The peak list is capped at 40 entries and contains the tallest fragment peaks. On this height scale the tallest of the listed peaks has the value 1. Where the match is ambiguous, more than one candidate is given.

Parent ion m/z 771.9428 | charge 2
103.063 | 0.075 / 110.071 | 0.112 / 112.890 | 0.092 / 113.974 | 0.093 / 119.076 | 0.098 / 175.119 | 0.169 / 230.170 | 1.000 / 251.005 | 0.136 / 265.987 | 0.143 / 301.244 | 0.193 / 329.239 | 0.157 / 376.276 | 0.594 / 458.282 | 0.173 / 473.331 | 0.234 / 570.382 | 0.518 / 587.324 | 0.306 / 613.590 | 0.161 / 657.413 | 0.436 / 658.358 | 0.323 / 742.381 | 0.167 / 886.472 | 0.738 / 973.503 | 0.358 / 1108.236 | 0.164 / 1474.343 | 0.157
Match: [TMT6plex]-VEEALDSPPK[TMT6plex], 99%
Modified residues: a TMT 6/10/11-plex tag on the N-terminus and a TMT 6/10/11-plex tag on K10 | Calculated mass: 1541.8707 Da | Precursor mass error: +0.2 ppm | Share of listed intensity explained: 76% | Bond coverage: 8 of 9 | From protein: Small ribosomal subunit protein mS26 (MRPS26, A0A8P0SBT1) | Protein positions: 177-186 | Protein's organism: Canis lupus | Order taken from the database: L5-D6
Fragment matches:
103.063 | 0.075 (unknown) / 110.071 | 0.112 (unknown) / 112.890 | 0.092 (unknown) / 113.974 | 0.093 (unknown) / 119.076 | 0.098 (unknown) / 175.119 | 0.169 (unknown) / 230.170 | 1.000 (cleaved tag) / 251.005 | 0.136 (unknown) / 265.987 | 0.143 (unknown) / 301.244 | 0.193 (a(1)) / 329.239 | 0.157 (b(1)) / 376.276 | 0.594 (y(1)) / 458.282 | 0.173 (b(2)) / 473.331 | 0.234 (y(2)) / 570.382 | 0.518 (y(3)) / 587.324 | 0.306 (b(3)) / 613.590 | 0.161 (unknown) / 657.413 | 0.436 (y(4)) / 658.358 | 0.323 (b(4)) / 742.381 | 0.167 (unknown) / 886.472 | 0.738 (b(6)) / 973.503 | 0.358 (b(7)) / 1108.236 | 0.164 (unknown) / 1474.343 | 0.157 (unknown)

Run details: The analysed material came from Canis lupus familiaris. Experimental condition: strain: MDCK-II. Digestion was done with trypsin. For these measurements the instrument was Orbitrap Fusion Lumos.